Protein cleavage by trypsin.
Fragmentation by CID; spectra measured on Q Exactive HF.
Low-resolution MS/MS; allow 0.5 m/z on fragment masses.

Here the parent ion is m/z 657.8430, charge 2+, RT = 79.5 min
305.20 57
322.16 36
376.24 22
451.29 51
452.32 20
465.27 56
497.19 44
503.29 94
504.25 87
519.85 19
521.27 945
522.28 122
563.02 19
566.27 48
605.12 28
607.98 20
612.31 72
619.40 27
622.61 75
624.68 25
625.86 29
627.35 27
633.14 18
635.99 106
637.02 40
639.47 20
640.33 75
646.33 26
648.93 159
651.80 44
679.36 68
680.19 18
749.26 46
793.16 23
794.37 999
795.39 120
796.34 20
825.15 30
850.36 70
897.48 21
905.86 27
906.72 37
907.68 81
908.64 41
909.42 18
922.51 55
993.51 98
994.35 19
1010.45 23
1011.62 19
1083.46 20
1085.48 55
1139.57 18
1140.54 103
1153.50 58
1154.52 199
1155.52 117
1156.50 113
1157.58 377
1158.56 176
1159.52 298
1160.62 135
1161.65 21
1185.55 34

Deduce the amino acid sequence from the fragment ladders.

In neutral form, the 2+ precursor at m/z 657.8430 has a mass of 1313.671 Da.

For the y series, read from the C-terminus and start from water plus a proton (19.018):
y2 322.16: +303.14 = tentatively F + R, or M(+15.99) + R, order unknown
y4 521.27: +199.11 = tentatively A + Q, order unknown
y(n) 850.36: +329.09 = a stretch of undetermined residues
Going from the last y ion to the whole peptide (MH+): 464.32 = C(+57.02) with the terminal +304.21

Series: b; read from: N-terminus; start: a proton (1.007):
b1 465.27: +464.26 = C(+57.02) with the terminal +304.21
b2 566.27: +101.00 = T
b3 679.36: +113.09 = L/I
b4 794.37: +115.01 = D
b5 922.51: +128.14 = Q
b6 993.51: +71.00 = A
b7 1140.54: +147.03 = F
The whole peptide (MH+ - H2O) lies 156.13 above the last b ion, matching R

Peptide matched to the spectrum: [TMTpro]-C[Carbamidomethyl]TLDQAFR, computed mass 1313.672 Da. Note that the steps do not separate L from I.

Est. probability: 99%
Explained peaks: 794.37 (b4), 521.27 (y4), 648.93 (p-18^2), 522.28 (y4 iso1), 795.39 (b4 iso1), 1140.54 (b7), 993.51 (b6), 503.29 (y4-18), 850.36 (y7), 679.36 (b3), 305.20 (y2-17), 465.27 (b1), 922.51 (b5), 566.27 (b2), 322.16 (y2), 376.24 (y3-17), 994.35 (b6 iso1), 680.19 (b3 iso1)